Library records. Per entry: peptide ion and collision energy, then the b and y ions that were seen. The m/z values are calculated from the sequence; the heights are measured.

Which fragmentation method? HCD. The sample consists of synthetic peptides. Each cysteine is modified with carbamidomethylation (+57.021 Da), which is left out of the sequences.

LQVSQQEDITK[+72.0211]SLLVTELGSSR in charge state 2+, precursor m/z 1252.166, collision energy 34
	'175.119' '1000' y1+
	'242.150' '576' b2+
	'341.218' '157' b3+
	'349.183' '49' y3+
	'406.204' '185' y4+
	'428.250' '49' b4+
	'519.289' '264' y5+
	'556.309' '49' b5+
	'648.331' '145' y6+
	'749.379' '447' y7+
	'848.447' '330' y8+
	'961.531' '347' y9+
	'1074.615' '116' y10+
	'1161.647' '454' y11+
	'1361.763' '221' y12+
	'1462.811' '529' y13+
	'1575.895' '147' y14+
	'1690.922' '166' y15+
	'1819.965' '111' y16+
	'1948.023' '76' y17+

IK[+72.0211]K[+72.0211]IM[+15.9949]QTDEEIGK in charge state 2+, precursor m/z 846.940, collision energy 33
	'147.113' '357' y1+
	'204.134' '536' y2+
	'314.207' '1000' b2+
	'317.218' '250' y3+
	'446.261' '149' y4+
	'514.324' '861' b3+
	'575.304' '136' y5+
	'627.408' '103' b4+
	'690.330' '195' y6+
	'690.340' '195' y11++
	'790.398' '68' y12++
	'791.378' '201' y7+
	'919.437' '192' y8+
	'1066.472' '486' y9+
	'1179.556' '473' y10+
	'1379.672' '275' y11+

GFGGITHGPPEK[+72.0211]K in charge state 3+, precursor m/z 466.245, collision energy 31
	'147.113' '1000' y1+
	'205.097' '182' b2+
	'238.639' '2' y3++
	'262.119' '34' b3+
	'335.692' '24' y5++
	'347.229' '168' y2+
	'432.732' '60' y7++
	'476.271' '8' y3+
	'483.256' '67' y8++
	'533.272' '30' b6+
	'539.798' '26' y9++
	'568.309' '91' y10++
	'573.324' '86' y4+
	'596.820' '590' y11++
	'670.377' '137' y5+
	'727.398' '260' y6+
	'864.457' '103' y7+
	'965.505' '49' y8+
	'1050.500' '2' b11+

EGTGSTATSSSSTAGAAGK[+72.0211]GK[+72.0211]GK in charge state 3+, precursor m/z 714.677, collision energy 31
	'147.113' '966' y1+
	'187.071' '62' b2+
	'204.134' '460' y2+
	'331.198' '30' y5++
	'345.140' '68' b4+
	'359.708' '195' y6++
	'395.227' '106' y7++
	'404.250' '157' y3+
	'430.745' '52' y8++
	'432.173' '101' b5+
	'459.256' '19' y9++
	'461.272' '908' y4+
	'494.775' '121' y10++
	'604.257' '251' b7+
	'661.388' '110' y5+
	'705.305' '344' b8+
	'718.409' '1000' y6+
	'789.446' '652' y7+
	'792.337' '22' b9+
	'841.379' '34' b19++
	'860.484' '251' y8+
	'917.505' '801' y9+
	'966.401' '19' b11+
	'988.542' '239' y10+
	'1053.433' '7' b12+
	'1089.590' '58' y11+
	'1154.481' '6' b13+
	'1176.622' '7' y12+
	'1225.518' '26' b14+
	'1263.654' '7' y13+
	'1282.539' '25' b15+